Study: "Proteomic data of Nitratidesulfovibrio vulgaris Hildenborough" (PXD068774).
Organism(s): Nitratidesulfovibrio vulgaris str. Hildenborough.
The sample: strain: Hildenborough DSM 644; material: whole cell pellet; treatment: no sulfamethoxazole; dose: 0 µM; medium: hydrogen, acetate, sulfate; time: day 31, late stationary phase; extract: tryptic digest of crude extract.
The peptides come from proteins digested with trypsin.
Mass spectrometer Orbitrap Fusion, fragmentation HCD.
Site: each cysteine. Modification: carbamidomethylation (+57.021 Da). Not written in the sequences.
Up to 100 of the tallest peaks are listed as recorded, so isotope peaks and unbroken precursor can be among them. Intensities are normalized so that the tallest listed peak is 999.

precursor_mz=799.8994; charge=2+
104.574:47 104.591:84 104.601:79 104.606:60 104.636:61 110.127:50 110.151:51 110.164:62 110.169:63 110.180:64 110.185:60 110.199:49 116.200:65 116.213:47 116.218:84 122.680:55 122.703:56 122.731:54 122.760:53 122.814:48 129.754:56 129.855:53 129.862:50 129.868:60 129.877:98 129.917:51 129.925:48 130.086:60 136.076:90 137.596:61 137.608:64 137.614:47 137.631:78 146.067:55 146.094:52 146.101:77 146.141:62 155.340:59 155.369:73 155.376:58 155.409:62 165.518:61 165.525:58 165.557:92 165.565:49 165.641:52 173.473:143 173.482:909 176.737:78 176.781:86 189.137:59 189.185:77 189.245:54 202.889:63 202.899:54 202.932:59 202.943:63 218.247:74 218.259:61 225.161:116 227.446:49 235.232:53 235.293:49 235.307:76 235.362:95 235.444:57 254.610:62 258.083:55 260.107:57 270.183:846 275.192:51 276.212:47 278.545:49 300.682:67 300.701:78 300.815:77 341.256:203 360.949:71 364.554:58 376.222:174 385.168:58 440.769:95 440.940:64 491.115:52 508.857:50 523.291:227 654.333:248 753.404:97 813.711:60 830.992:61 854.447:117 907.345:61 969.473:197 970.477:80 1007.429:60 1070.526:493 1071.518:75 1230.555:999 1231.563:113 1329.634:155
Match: VGLVCTDTVMFTGAK
Estimated confidence: very strong
Modified residues: only the fixed ones | Formula: C69H115N17O22S2 | Intensity explained: 37% | Cleavages seen: 9 of 14 | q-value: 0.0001 | Species: Nitratidesulfovibrio vulgaris | Measured neutral mass: 1597.784 Da
Explained peaks: 376.222 -> y4, 523.291 -> y5, 654.333 -> y6, 753.404 -> y7, 854.447 -> y8, 969.473 -> y9, 1070.526 -> y10, 1230.555 -> y11, 1329.634 -> y12, 270.183 -> b3, 130.086 -> y1-NH3, 970.477 -> y9 isotope, 1231.563 -> y11 isotope